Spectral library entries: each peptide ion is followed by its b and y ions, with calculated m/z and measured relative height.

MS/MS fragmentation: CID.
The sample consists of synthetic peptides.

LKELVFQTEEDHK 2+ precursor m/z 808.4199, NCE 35
242.186; 3 <b2>
284.172; 16 <y2>
371.229; 10 <b3>
399.199; 9 <y3>
480.282; 4 <b8 2+>
484.313; 24 <b4>
517.233; 9 <y8 2+>
528.241; 9 <y4>
566.767; 8 <y9 2+>
583.381; 33 <b5>
609.324; 3 <b10 2+>
623.309; 1 <y10 2+>
657.284; 11 <y5>
666.838; 3 <b11 2+>
687.830; 22 <y11 2+>
730.450; 19 <b6>
735.367; 33 <b12 2+>
758.332; 33 <y6>
858.508; 13 <b7>
886.390; 17 <y7>
959.556; 8 <b8>
1033.458; 100 <y8>
1088.599; 11 <b9>
1132.527; 36 <y9>
1217.641; 9 <b10>
1245.611; 22 <y10>
1332.668; 57 <b11>
1374.654; 22 <y11>
1469.727; 8 <b12>

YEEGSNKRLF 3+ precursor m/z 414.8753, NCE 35
166.086; 11 <y1>
279.170; 1 <y2>
282.187; 1 <y4 2+>
293.113; 23 <b2>
339.208; 2 <y5 2+>
382.724; 5 <y6 2+>
411.235; 1 <y7 2+>
422.156; 2 <b3>
435.271; 13 <y3>
475.756; 100 <y8 2+>
479.177; 1 <b4>
539.270; 12 <b9 2+>
540.278; 60 <y9 2+>
563.366; 1 <y4>
566.209; 1 <b5>
677.409; 1 <y5>
680.252; 1 <b6>
764.441; 1 <y6>
808.347; 1 <b7>
821.463; 1 <y7>
950.505; 1 <y8>

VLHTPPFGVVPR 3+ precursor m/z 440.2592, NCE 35
136.589; 1 <y2 2+>
175.119; 3 <y1>
175.613; 3 <b3 2+>
186.124; 4 <y3 2+>
213.160; 2 <b2>
226.137; 1 <b4 2+>
235.658; 7 <y4 2+>
264.169; 20 <y5 2+>
272.172; 48 <y2>
274.663; 3 <b5 2+>
323.190; 26 <b6 2+>
350.219; 2 <b3>
371.240; 87 <y3>
386.229; 3 <y7 2+>
396.724; 32 <b7 2+>
425.235; 24 <b8 2+>
451.266; 5 <b4>
470.309; 21 <y4>
474.769; 43 <b9 2+>
485.279; 1 <y9 2+>
524.303; 17 <b10 2+>
527.330; 100 <y5>
548.319; 2 <b5>
553.809; 5 <y10 2+>
610.351; 1 <y11 2+>
645.372; 1 <b6>
674.398; 14 <y6>
771.451; 1 <y7>
792.440; 22 <b7>
849.462; 16 <b8>
948.530; 6 <b9>

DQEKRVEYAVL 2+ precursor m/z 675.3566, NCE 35
231.170; 2 <y2>
244.093; 2 <b2>
302.207; 1 <y3>
329.169; 1 <b5 2+>
373.135; 3 <b3>
465.271; 2 <y4>
489.293; 1 <y8 2+>
553.814; 1 <y9 2+>
594.313; 1 <y5>
609.809; 100 <b10 2+>
617.843; 17 <y10 2+>
657.331; 4 <b5>
693.382; 1 <y6>
756.400; 8 <b6>
849.483; 3 <y7>
885.442; 13 <b7>
977.578; 5 <y8>
1048.506; 6 <b8>
1106.620; 2 <y9>
1119.543; 8 <b9>
1218.611; 1 <b10>
1234.679; 1 <y10>

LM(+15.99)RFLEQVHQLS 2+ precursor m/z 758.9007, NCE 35
219.134; 1 <y2>
261.127; 1 <b2>
347.193; 2 <y3>
356.193; 1 <y6 2+>
417.228; 2 <b3>
467.744; 2 <b7 2+>
477.256; 1 <y8 2+>
484.251; 11 <y4>
517.279; 2 <b8 2+>
550.790; 1 <y9 2+>
564.296; 1 <b4>
583.320; 4 <y5>
585.808; 14 <b9 2+>
649.837; 100 <b10 2+>
677.380; 4 <b5>
702.359; 5 <y11 2+>
706.379; 57 <b11 2+>
711.378; 5 <y6>
806.423; 8 <b6>
840.421; 2 <y7>
934.482; 5 <b7>
953.505; 1 <y8>
1033.550; 23 <b8>
1100.573; 1 <y9>
1170.609; 14 <b9>
1256.675; 1 <y10>
1298.667; 1 <b10>

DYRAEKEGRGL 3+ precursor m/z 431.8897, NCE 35
132.102; 1 <y1>
173.116; 1 <y3 2+>
189.123; 1 <y2>
218.103; 1 <b3 2+>
266.148; 3 <y5 2+>
279.098; 2 <b2>
318.143; 2 <b5 2+>
330.195; 26 <y6 2+>
345.224; 2 <y3>
382.190; 16 <b6 2+>
402.246; 65 <y4>
435.199; 3 <b3>
446.712; 16 <b7 2+>
475.222; 1 <b8 2+>
506.236; 9 <b4>
508.286; 23 <y9 2+>
531.289; 100 <y5>
581.784; 3 <b10 2+>
589.817; 5 <y10 2+>
635.278; 54 <b5>
659.383; 10 <y6>
763.373; 13 <b6>
788.426; 1 <y7>
859.463; 1 <y8>
892.416; 1 <b7>
1015.564; 1 <y9>

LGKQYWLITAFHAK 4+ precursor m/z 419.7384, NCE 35
119.074; 1 <y3 3+>
147.113; 1 <y1>
168.097; 1 <y4 3+>
171.113; 2 <b2>
178.108; 1 <y3 2+>
214.137; 1 <b4 2+>
218.150; 3 <y2>
225.459; 1 <y6 3+>
251.642; 3 <y4 2+>
263.154; 4 <y7 3+>
287.161; 4 <y5 2+>
295.668; 3 <b5 2+>
299.208; 2 <b3>
300.848; 10 <y8 3+>
337.685; 24 <y6 2+>
355.209; 7 <y3>
362.875; 8 <y9 3+>
388.708; 57 <b6 2+>
394.227; 46 <y7 2+>
427.266; 3 <b4>
445.250; 33 <b7 2+>
450.769; 58 <y8 2+>
459.915; 1 <y11 3+>
502.277; 32 <y4>
502.614; 32 <y12 3+>
510.614; 3 <b13 3+>
521.621; 100 <y13 3+>
543.808; 13 <y9 2+>
552.316; 1 <b9 2+>
573.314; 32 <y5>
587.835; 4 <b10 2+>
590.330; 9 <b5>
625.340; 2 <y10 2+>
661.369; 1 <b11 2+>
674.362; 59 <y6>
689.369; 3 <y11 2+>
753.417; 1 <y12 2+>
776.409; 12 <b6>
787.446; 6 <y7>
889.493; 5 <b7>
900.530; 1 <y8>
1002.577; 1 <b8>
1086.609; 1 <y9>

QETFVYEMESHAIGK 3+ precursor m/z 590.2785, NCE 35
194.631; 1 <y4 2+>
204.134; 11 <y2>
258.108; 5 <b2>
263.161; 5 <y5 2+>
306.677; 4 <y6 2+>
317.218; 8 <y3>
359.156; 3 <b3>
371.198; 6 <y7 2+>
388.255; 7 <y4>
436.718; 20 <y8 2+>
501.240; 23 <y9 2+>
506.225; 10 <b4>
525.314; 15 <y5>
582.771; 90 <y10 2+>
605.293; 2 <b5>
612.346; 13 <y6>
632.306; 100 <y11 2+>
691.290; 5 <b11 2+>
705.840; 34 <y12 2+>
726.809; 5 <b12 2+>
741.389; 19 <y7>
756.364; 29 <y13 2+>
811.861; 7 <b14 2+>
820.885; 11 <y14 2+>
872.429; 18 <y8>
897.399; 3 <b7>
1001.472; 6 <y9>
1157.482; 1 <b9>
1164.535; 1 <y10>
1244.514; 1 <b10>
1263.604; 1 <y11>
1452.610; 1 <b12>

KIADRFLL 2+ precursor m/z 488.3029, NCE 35
214.629; 1 <b4 2+>
242.186; 5 <b2>
245.186; 1 <y2>
274.681; 1 <y4 2+>
292.679; 1 <b5 2+>
313.223; 1 <b3>
332.195; 1 <y5 2+>
366.214; 2 <b6 2+>
392.254; 1 <y3>
422.756; 48 <b7 2+>
424.255; 2 <y7 2+>
428.250; 9 <b4>
548.355; 16 <y4>
584.352; 3 <b5>
663.382; 9 <y5>
731.420; 3 <b6>
734.420; 100 <y6>
844.504; 3 <b7>
847.504; 63 <y7>

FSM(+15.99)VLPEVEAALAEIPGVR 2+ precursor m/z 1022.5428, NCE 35
382.143; 3 <b3>
428.262; 35 <y4>
463.277; 1 <y9 2+>
481.212; 5 <b4>
541.346; 23 <y5>
594.296; 26 <b5>
670.388; 18 <y6>
677.372; 1 <y13 2+>
691.348; 1 <b6>
725.899; 3 <y14 2+>
741.425; 12 <y7>
782.441; 2 <y15 2+>
820.391; 1 <b7>
831.975; 2 <y16 2+>
854.509; 7 <y8>
905.493; 3 <y17 2+>
919.459; 11 <b8>
925.547; 10 <y9>
996.584; 19 <y10>
1048.502; 4 <b9>
1119.539; 5 <b10>
1125.626; 11 <y11>
1190.576; 11 <b11>
1224.695; 4 <y12>
1303.660; 13 <b12>
1353.737; 2 <y13>
1374.697; 14 <b13>
1450.790; 100 <y14>
1503.740; 21 <b14>
1563.874; 7 <y15>
1616.824; 36 <b15>
1662.943; 1 <y16>
1713.877; 1 <b16>
1809.978; 1 <y17>
1869.967; 1 <b18>